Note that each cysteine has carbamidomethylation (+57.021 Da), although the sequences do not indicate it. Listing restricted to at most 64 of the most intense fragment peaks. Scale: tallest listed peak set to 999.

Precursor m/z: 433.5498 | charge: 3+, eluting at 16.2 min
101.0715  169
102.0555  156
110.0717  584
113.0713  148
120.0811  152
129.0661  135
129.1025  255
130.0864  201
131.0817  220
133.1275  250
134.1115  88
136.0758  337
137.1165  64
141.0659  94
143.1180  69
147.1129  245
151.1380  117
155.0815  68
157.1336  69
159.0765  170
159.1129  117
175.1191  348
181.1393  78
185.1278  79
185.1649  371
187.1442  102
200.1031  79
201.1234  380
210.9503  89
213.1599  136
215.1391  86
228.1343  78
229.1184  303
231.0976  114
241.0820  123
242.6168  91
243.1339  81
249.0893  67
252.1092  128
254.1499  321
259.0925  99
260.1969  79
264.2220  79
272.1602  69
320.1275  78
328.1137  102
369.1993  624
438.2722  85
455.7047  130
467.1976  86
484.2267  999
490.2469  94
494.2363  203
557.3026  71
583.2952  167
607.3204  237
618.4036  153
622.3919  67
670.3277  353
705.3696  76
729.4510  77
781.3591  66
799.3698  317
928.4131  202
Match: GTIVEESVN[+0.9840]GHR
Probability: 99%
Next best: none found
Protein's organism: Homo sapiens | Measured neutral mass: 1297.628 Da
Annotation:
101.0715  169 <none>
102.0555  156 <imm(E)>
110.0717  584 <imm(H)>
113.0713  148 <none>
120.0811  152 <none>
129.0661  135 <none>
129.1025  255 <none>
130.0864  201 <none>
131.0817  220 <a2>
133.1275  250 <none>
134.1115  88 <none>
136.0758  337 <none>
137.1165  64 <none>
141.0659  94 <b2-H2O>
143.1180  69 <none>
147.1129  245 <none>
151.1380  117 <none>
155.0815  68 <none>
157.1336  69 <none>
159.0765  170 <b2>
159.1129  117 <none>
175.1191  348 <y1>
181.1393  78 <none>
185.1278  79 <none>
185.1649  371 <internal IV-CO>
187.1442  102 <internal TI-CO>
200.1031  79 <none>
201.1234  380 <internal VE-CO>
210.9503  89 <none>
213.1599  136 <internal IV>
215.1391  86 <internal TI>
228.1343  78 <none>
229.1184  303 <internal VE>
231.0976  114 <internal EE-CO>
241.0820  123 <internal EE-H2O>
242.6168  91 <y4 2+>
243.1339  81 <none>
249.0893  67 <none>
252.1092  128 <none>
254.1499  321 <b3-H2O>
259.0925  99 <internal EE>
260.1969  79 <none>
264.2220  79 <none>
272.1602  69 <b3>
320.1275  78 <none>
328.1137  102 <none>
369.1993  624 <y3>
438.2722  85 <none>
455.7047  130 <y8-H2O 2+>
467.1976  86 <y4-NH3>
484.2267  999 <y4>
490.2469  94 <none>
494.2363  203 <none>
557.3026  71 <none>
583.2952  167 <y5>
607.3204  237 <none>
618.4036  153 <none>
622.3919  67 <none>
670.3277  353 <y6>
705.3696  76 <none>
729.4510  77 <none>
781.3591  66 <y7-H2O>
799.3698  317 <y7>
928.4131  202 <y8>

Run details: Sample source (organism): Homo sapiens. Experimental condition: strain: SH-SY5Y; material: cells; genotype: tetracycline-inducible TrkA expression, induced; treatment: NGF, unstimulated control (SILAC mix); method: Q Exactive, triple SILAC labelling; extract: whole proteome, fractionated; silac time points: 0, 24, 48 h; fraction: F1. Enzyme used for proteolysis: trypsin. Fragmentation used: HCD.